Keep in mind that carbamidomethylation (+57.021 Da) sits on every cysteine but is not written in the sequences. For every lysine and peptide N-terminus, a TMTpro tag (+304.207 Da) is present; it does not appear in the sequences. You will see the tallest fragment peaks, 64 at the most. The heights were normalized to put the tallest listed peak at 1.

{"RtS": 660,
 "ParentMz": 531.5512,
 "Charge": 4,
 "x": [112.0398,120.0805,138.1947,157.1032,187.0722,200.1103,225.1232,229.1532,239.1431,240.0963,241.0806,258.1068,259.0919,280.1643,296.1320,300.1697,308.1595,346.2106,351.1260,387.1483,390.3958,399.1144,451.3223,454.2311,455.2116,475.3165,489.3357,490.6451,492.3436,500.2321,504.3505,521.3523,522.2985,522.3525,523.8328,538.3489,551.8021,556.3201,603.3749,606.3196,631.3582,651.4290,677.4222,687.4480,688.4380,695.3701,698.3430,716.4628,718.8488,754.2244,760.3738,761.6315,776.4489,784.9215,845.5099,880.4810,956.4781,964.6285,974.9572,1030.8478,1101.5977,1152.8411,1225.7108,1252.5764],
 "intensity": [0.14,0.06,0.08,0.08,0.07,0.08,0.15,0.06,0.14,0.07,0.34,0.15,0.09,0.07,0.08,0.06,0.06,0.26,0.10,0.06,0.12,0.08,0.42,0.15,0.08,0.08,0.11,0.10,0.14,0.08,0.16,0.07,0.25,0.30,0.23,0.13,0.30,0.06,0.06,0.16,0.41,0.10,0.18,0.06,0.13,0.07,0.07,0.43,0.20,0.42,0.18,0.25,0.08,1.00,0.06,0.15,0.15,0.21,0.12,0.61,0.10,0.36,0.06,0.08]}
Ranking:
  IGQLEEQLEQEAK	0.90
Mods: only the fixed ones
Monoisotopic mass: 2122.1767 Da
Error: -0.5 ppm
Intensity explained: 13%
Bond coverage: 6 of 12
Species: Homo sapiens
Precursor neutral mass: 2122.176 Da
Order taken from the database: I1-G2, E6-E11
Assigned peaks: y1 451.3223, b2 475.3165, y2 522.3525, b3 603.3749, y9-H2O^2+ 695.3701, b4 716.4628, b5 845.5099

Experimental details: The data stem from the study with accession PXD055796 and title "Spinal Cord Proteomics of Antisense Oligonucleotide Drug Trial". Material from Homo sapiens was analysed. Sample details: run type: fraction series; material: spinal cord tissue; extract: high-pH reversed-phase peptide fraction; fraction: 58. Protein digestion was performed with trypsin. Precursors were fragmented using HCD; instrument: Orbitrap Astral.